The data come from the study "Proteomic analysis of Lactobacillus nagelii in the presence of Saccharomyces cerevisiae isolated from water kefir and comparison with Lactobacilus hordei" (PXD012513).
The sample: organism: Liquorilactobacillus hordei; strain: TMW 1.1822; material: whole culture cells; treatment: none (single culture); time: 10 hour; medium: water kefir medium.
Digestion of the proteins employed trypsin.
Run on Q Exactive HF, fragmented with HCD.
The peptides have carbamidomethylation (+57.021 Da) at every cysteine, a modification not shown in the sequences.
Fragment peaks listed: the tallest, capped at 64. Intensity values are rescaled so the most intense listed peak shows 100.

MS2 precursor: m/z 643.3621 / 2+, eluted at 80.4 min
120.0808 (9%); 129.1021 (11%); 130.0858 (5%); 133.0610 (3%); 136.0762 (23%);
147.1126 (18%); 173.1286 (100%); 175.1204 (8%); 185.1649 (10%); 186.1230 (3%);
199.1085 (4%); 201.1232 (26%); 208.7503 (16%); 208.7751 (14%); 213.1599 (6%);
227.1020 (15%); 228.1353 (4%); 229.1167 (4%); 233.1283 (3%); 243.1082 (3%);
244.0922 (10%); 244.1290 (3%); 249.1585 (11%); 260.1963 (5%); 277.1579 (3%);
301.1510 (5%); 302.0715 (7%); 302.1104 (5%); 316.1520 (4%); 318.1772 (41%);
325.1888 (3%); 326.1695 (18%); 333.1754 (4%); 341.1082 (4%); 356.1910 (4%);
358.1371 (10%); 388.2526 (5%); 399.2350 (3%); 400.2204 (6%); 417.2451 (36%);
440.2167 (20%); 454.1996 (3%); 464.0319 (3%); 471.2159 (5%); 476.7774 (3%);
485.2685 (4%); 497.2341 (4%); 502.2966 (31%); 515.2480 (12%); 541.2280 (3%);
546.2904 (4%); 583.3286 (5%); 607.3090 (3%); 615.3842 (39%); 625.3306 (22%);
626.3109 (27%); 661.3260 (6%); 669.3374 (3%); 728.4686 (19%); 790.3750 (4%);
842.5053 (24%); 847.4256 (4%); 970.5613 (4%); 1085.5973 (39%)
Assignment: SIDQNIINQLK
Probability correct: 90%
Chemical formula: C55H96N16O19
Backbone bonds with an ion: 9 of 10
Source protein: Conjugal transfer protein (BSQ49_12210, A0A3S6QXQ6)
Position in protein: 137-147
Protein's organism: Liquorilactobacillus hordei
Ions assigned: {"y1": 147.1126, "y2": 260.1963, "y3": 388.2526, "y4": 502.2966, "y5": 615.3842, "y6": 728.4686, "y7": 842.5053, "y8": 970.5613, "y9": 1085.5973, "b2": 201.1232, "b3": 316.1520, "y1-H2O": 129.1021, "y1-NH3": 130.0858, "y4-NH3": 485.2685, "b5-NH3": 541.2280, "a2": 173.1286, "int(NI)": 228.1353, "int(ID)": 229.1167, "int(QN)": 243.1082, "int(DQ)": 244.0922, "int(QNI)": 356.1910, "int(DQN)": 358.1371, "int(IDQN)": 471.2159}